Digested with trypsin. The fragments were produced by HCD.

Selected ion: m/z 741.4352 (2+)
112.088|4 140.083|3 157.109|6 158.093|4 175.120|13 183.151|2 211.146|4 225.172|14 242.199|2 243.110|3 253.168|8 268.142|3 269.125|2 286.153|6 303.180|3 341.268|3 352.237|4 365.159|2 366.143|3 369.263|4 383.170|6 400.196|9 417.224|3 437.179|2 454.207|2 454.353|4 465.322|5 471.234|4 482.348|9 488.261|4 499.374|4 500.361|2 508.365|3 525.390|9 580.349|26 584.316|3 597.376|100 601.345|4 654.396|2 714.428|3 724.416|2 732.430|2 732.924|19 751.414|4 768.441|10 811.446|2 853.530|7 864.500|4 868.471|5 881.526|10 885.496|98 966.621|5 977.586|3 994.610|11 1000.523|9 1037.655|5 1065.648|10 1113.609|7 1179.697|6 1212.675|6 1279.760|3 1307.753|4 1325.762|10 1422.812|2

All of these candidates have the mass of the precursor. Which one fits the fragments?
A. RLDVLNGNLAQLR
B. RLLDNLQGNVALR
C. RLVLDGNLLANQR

Final answer: C, RLVLDGNLLANQR.

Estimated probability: 0.99
What each peak is: 597.376 [b5], 885.496 [y8], 580.349 [b5-NH3], 732.924 [p-NH3²⁺], 175.120 [y1], 994.610 [b9], 768.441 [b7], 1065.648 [b10], 881.526 [b8], 1325.762 [y12], 400.196 [y3-NH3], 482.348 [b4], 1000.523 [y9], 253.168 [b2-NH3], 1113.609 [y10], 853.530 [a8], 157.109 [y1-H2O], 286.153 [y2-NH3], 1212.675 [y11], 1179.697 [b11], 1037.655 [a10], 966.621 [a9], 868.471 [y8-NH3], 465.322 [b4-NH3], 488.261 [y4], 352.237 [b3-NH3], 601.345 [y5], 454.353 [a4], 471.234 [y4-NH3], 864.500 [b8-NH3], 369.263 [b3], 1307.753 [b12], 751.414 [b7-NH3], 112.088 [R-NH3 immonium], 158.093 [y1-NH3], 303.180 [y2], 1279.760 [a12], 341.268 [a3], 243.110 [internal NQ], 977.586 [b9-NH3], 417.224 [y3], 714.428 [y6], 584.316 [y5-NH3], 654.396 [b6], 811.446 [y7-NH3], 732.430 [p-H2O²⁺], 242.199 [a2]